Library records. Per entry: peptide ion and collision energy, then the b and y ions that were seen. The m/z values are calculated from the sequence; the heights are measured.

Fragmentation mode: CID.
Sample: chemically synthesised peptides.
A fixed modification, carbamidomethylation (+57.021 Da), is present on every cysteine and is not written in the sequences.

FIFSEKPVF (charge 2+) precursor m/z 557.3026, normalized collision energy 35
[
(166.086, 40) = y1,
(261.160, 320) = b2,
(362.207, 40) = y3,
(408.228, 80) = b3,
(427.226, 90) = y7 2+,
(474.763, 20) = b8 2+,
(490.302, 80) = y4,
(495.260, 40) = b4,
(619.345, 80) = y5,
(624.303, 50) = b5,
(706.377, 220) = y6,
(752.398, 30) = b6,
(853.445, 999) = y7,
(948.519, 190) = b8
]

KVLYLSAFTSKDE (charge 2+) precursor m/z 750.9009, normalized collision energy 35
[
(228.171, 10) = b2,
(263.087, 20) = y2,
(341.255, 40) = b3,
(391.182, 70) = y3,
(399.187, 20) = y7 2+,
(442.703, 10) = y8 2+,
(478.214, 70) = y4,
(499.245, 20) = y9 2+,
(504.318, 90) = b4,
(512.297, 10) = b9 2+,
(555.813, 40) = b10 2+,
(579.262, 110) = y5,
(580.777, 50) = y10 2+,
(617.402, 280) = b5,
(619.861, 90) = b11 2+,
(637.319, 90) = y11 2+,
(677.374, 999) = b12 2+,
(686.853, 220) = y12 2+,
(704.434, 160) = b6,
(726.330, 130) = y6,
(775.471, 80) = b7,
(797.368, 110) = y7,
(884.400, 330) = y8,
(922.540, 160) = b8,
(997.484, 190) = y9,
(1023.587, 150) = b9,
(1110.619, 140) = b10,
(1160.547, 160) = y10,
(1238.714, 70) = b11,
(1273.631, 190) = y11,
(1353.741, 20) = b12,
(1372.699, 80) = y12
]

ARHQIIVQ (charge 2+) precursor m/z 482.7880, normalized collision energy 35
[
(147.076, 250) = y1,
(228.146, 50) = b2,
(246.145, 480) = y2,
(247.135, 50) = b4 2+,
(303.677, 120) = b5 2+,
(359.229, 120) = y3,
(360.219, 579) = b6 2+,
(365.204, 70) = b3,
(409.753, 999) = b7 2+,
(447.269, 20) = y7 2+,
(472.313, 60) = y4,
(493.263, 100) = b4,
(600.372, 30) = y5,
(606.347, 430) = b5,
(719.431, 889) = b6,
(737.430, 50) = y6,
(818.500, 749) = b7
]

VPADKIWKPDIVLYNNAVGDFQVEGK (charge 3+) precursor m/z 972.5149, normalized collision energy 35
[
(333.177, 40) = y3,
(383.193, 40) = b4,
(432.245, 80) = y4,
(511.287, 60) = b5,
(525.267, 30) = y10 2+,
(560.304, 50) = y5,
(575.816, 30) = b10 2+,
(582.288, 30) = y11 2+,
(624.372, 100) = b6,
(632.358, 120) = b11 2+,
(639.310, 10) = y12 2+,
(681.893, 140) = b12 2+,
(707.372, 200) = y6,
(720.841, 30) = y13 2+,
(738.435, 260) = b13 2+,
(777.383, 50) = y14 2+,
(810.451, 250) = b7,
(819.966, 280) = b14 2+,
(822.399, 160) = y7,
(826.918, 30) = y15 2+,
(876.988, 250) = b15 2+,
(879.421, 999) = y8,
(883.460, 60) = y16 2+,
(934.009, 350) = b16 2+,
(938.546, 190) = b8,
(940.973, 80) = y17 2+,
(978.489, 130) = y9,
(989.499, 50) = y18 2+,
(1019.062, 629) = b18 2+,
(1047.573, 140) = b19 2+,
(1049.526, 290) = y10,
(1053.547, 100) = y19 2+,
(1105.086, 180) = b20 2+,
(1146.587, 160) = y20 2+,
(1150.625, 40) = b10,
(1163.569, 260) = y11,
(1178.620, 100) = b21 2+,
(1203.129, 40) = y21 2+,
(1242.650, 200) = b22 2+,
(1263.710, 60) = b11,
(1267.176, 50) = y22 2+,
(1277.612, 330) = y12,
(1292.184, 280) = b23 2+,
(1324.690, 40) = y23 2+,
(1356.705, 250) = b24 2+,
(1360.208, 20) = y24 2+,
(1362.778, 80) = b12,
(1385.216, 50) = b25 2+,
(1440.675, 200) = y13,
(1475.862, 70) = b13,
(1553.759, 90) = y14,
(1638.925, 30) = b14,
(1652.828, 20) = y15,
(1765.912, 20) = y16
]

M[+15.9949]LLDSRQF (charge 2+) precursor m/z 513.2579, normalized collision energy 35
[
(166.086, 90) = y1,
(261.127, 420) = b2,
(294.145, 30) = y2,
(366.689, 20) = b6 2+,
(374.211, 490) = b3,
(383.198, 30) = y6 2+,
(430.718, 430) = b7 2+,
(439.740, 70) = y7 2+,
(450.246, 100) = y3,
(489.238, 170) = b4,
(537.278, 270) = y4,
(576.270, 40) = b5,
(652.305, 999) = y5,
(732.371, 100) = b6,
(765.389, 989) = y6,
(860.429, 180) = b7,
(878.473, 50) = y7
]

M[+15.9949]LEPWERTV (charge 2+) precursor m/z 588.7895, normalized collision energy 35
[
(261.127, 272) = b2,
(375.235, 91) = y3,
(390.169, 599) = b3,
(394.208, 36) = y6 2+,
(458.730, 54) = y7 2+,
(479.726, 54) = b7 2+,
(487.222, 36) = b4,
(504.278, 54) = y4,
(515.272, 36) = y8 2+,
(530.250, 472) = b8 2+,
(673.301, 18) = b5,
(787.410, 999) = y6,
(802.344, 73) = b6,
(916.452, 200) = y7,
(958.445, 36) = b7
]

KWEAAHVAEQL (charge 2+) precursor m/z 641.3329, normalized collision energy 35
[
(260.160, 100) = y2,
(315.182, 30) = b2,
(362.182, 30) = b6 2+,
(389.203, 30) = y3,
(411.716, 20) = b7 2+,
(444.224, 50) = b3,
(447.235, 60) = b8 2+,
(460.240, 70) = y4,
(511.756, 230) = b9 2+,
(515.261, 50) = b4,
(559.309, 110) = y5,
(575.786, 999) = b10 2+,
(577.285, 70) = y10 2+,
(586.298, 180) = b5,
(696.367, 220) = y6,
(723.357, 220) = b6,
(767.405, 80) = y7,
(822.426, 500) = b7,
(838.442, 130) = y8,
(893.463, 260) = b8,
(967.484, 140) = y9,
(1022.505, 450) = b9,
(1153.564, 290) = y10
]

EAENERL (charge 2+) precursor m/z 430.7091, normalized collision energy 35
[
(132.102, 363) = y1,
(201.087, 257) = b2,
(266.148, 30) = y4 2+,
(288.203, 999) = y2,
(330.130, 923) = b3,
(330.669, 272) = y5 2+,
(365.162, 348) = b6 2+,
(366.188, 833) = y6 2+,
(417.246, 666) = y3,
(444.173, 15) = b4,
(531.289, 939) = y4,
(660.331, 288) = y5,
(729.316, 106) = b6,
(731.368, 182) = y6
]

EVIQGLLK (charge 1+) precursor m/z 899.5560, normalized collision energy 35
[
(260.197, 34) = y2,
(342.202, 148) = b3,
(373.281, 114) = y3,
(430.302, 522) = y4,
(470.261, 91) = b4,
(527.282, 500) = b5,
(558.361, 511) = y5,
(640.366, 999) = b6,
(671.445, 749) = y6,
(753.451, 500) = b7,
(770.513, 295) = y7
]

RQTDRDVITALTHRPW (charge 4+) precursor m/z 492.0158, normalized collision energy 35
[
(205.097, 20) = y1,
(294.164, 20) = y7 3+,
(298.159, 180) = y4 2+,
(302.150, 70) = y2,
(329.175, 20) = b5 2+,
(348.682, 150) = y5 2+,
(362.528, 10) = b9 3+,
(386.688, 110) = b6 2+,
(405.224, 70) = y6 2+,
(436.223, 60) = b7 2+,
(436.907, 30) = y11 3+,
(440.743, 150) = y7 2+,
(457.584, 60) = b12 3+,
(458.251, 190) = y3,
(501.242, 90) = b4,
(503.271, 30) = b13 3+,
(543.289, 160) = b9 2+,
(547.809, 20) = y9 2+,
(555.304, 190) = b14 3+,
(560.965, 20) = y14 3+,
(578.807, 999) = b10 2+,
(587.655, 30) = b15 3+,
(595.310, 400) = y4,
(597.343, 50) = y10 2+,
(603.652, 10) = y15 3+,
(635.349, 390) = b11 2+,
(654.857, 30) = y11 2+,
(685.873, 100) = b12 2+,
(696.358, 300) = y5,
(809.442, 30) = y6
]

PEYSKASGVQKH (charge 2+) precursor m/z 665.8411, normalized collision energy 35
[
(227.103, 120) = b2,
(284.172, 10) = y2,
(390.166, 180) = b3,
(460.230, 10) = b9 2+,
(471.262, 20) = y9 2+,
(477.198, 60) = b4,
(511.299, 20) = y4,
(552.793, 999) = y10 2+,
(568.320, 30) = y5,
(588.306, 539) = b11 2+,
(605.293, 150) = b5,
(617.315, 200) = y11 2+,
(655.352, 160) = y6,
(676.330, 60) = b6,
(726.389, 190) = y7,
(763.362, 70) = b7,
(820.384, 10) = b8,
(854.484, 60) = y8,
(919.452, 170) = b9,
(941.516, 200) = y9,
(1047.510, 160) = b10,
(1104.580, 110) = y10,
(1175.605, 609) = b11,
(1233.622, 10) = y11
]

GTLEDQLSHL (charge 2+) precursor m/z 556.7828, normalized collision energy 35
[
(159.076, 12) = b2,
(269.161, 325) = y2,
(272.160, 70) = b3,
(299.171, 12) = y5 2+,
(356.193, 546) = y3,
(401.203, 267) = b4,
(421.206, 70) = y7 2+,
(469.277, 558) = y4,
(477.748, 999) = y8 2+,
(491.235, 418) = b9 2+,
(516.230, 163) = b5,
(528.272, 859) = y9 2+,
(597.336, 209) = y5,
(644.289, 163) = b6,
(712.362, 895) = y6,
(757.373, 267) = b7,
(841.405, 685) = y7,
(844.405, 256) = b8,
(954.489, 186) = y8,
(981.464, 70) = b9
]

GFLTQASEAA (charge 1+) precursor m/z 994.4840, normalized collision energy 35
[
(419.229, 10) = b4,
(547.287, 30) = b5,
(576.262, 40) = y6,
(618.325, 120) = b6,
(677.310, 60) = y7,
(705.357, 70) = b7,
(790.394, 50) = y8,
(834.399, 519) = b8,
(905.436, 999) = b9
]